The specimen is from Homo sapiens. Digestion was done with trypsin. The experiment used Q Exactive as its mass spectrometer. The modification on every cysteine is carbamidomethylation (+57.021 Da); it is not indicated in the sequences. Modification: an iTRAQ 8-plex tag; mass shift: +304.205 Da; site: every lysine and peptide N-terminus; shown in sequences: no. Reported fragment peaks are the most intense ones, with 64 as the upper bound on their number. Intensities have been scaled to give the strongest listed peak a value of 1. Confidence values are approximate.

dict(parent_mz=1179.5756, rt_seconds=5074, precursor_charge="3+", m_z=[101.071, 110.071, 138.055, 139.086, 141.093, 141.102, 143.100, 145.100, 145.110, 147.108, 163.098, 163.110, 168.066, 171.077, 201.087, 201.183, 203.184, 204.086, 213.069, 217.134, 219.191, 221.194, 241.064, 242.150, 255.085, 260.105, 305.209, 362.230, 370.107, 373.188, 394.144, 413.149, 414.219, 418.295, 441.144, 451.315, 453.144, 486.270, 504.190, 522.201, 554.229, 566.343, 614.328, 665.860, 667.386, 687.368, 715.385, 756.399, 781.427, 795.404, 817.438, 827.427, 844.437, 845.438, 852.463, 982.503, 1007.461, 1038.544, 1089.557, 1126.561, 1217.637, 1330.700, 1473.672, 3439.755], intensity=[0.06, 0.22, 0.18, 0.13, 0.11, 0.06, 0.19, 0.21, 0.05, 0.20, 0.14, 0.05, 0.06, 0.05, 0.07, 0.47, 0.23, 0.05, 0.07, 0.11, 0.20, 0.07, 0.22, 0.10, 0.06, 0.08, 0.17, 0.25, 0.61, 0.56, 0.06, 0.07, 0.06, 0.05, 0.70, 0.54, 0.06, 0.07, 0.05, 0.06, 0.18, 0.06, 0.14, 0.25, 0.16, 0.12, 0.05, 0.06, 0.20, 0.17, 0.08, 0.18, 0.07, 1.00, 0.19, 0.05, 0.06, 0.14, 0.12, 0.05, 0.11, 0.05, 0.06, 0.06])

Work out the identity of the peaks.
451.315 [y1]; 566.343 [y2]; 667.386 [y3]; 781.427 [y4]; 852.463 [y5]; 1038.544 [y6]; 1473.672 [y10]; 362.230 [b1]; 687.368 [b5]; 845.438 [b7]; 1089.557 [b9]; 1330.700 [b11]; 756.399 [b6-H2O]; 827.427 [b7-H2O]; 817.438 [a7]; 373.188 [int(LQM)]; 486.270 [int(PFQL)]; 522.201 [int(QMFD)]; 614.328 [int(PFQLQ)]; 101.071 [Imm-Q]; 305.209 [whole tag]

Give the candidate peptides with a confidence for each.
GPGGNSAPFQLQMFDIVCSTSWANTDK
Assignment confidence: 99%

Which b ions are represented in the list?
b1, b5, b7, b9 and b11.